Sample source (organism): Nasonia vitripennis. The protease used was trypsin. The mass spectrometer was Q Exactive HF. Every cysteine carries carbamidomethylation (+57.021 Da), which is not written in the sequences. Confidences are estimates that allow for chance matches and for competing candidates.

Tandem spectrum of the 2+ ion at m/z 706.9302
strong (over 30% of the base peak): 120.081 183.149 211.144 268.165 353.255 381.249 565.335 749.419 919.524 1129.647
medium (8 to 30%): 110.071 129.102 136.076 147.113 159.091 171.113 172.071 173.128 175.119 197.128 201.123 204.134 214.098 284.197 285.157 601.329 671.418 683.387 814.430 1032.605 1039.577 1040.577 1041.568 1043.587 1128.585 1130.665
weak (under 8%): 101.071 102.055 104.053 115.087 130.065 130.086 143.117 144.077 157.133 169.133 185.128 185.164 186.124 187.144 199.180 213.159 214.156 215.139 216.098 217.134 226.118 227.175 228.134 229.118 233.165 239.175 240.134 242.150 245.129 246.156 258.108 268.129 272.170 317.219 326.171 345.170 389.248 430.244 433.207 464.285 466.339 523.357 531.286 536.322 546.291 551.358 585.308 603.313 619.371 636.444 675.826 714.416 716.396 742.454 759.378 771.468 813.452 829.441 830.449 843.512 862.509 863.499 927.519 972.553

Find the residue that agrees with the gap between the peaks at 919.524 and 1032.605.
The interval measures 113.081 and matches leucine or isoleucine (L/I), residue mass 113.084.

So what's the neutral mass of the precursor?
1411.846 Da, obtained as 2 × (m/z − 1.00728).

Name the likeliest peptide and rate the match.
* LGLPLGLPSTFLGK [0.99]

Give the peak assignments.
749.42 → y7
919.52 → y9
565.34 → y5
268.17 → int GLP
120.08 → F immonium
353.26 → a4
381.25 → b4
129.10 → y1-H2O
1032.61 → y10
171.11 → b2
204.13 → y2
147.11 → y1
284.20 → b3
551.36 → b6
317.22 → y3
862.51 → y8
546.29 → int PSTFL
130.09 → y1-NH3
143.12 → a2
464.29 → y4
433.21 → int PSTF
603.31 → int PSTFLG
523.36 → a6
186.12 → y2-H2O

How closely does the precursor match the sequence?
m/z calculated: 706.9292. Resulting error: +1.4 ppm.

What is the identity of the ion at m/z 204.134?
mz=204.134; ion=y2; description=the last 2 residues (GK), charge 1+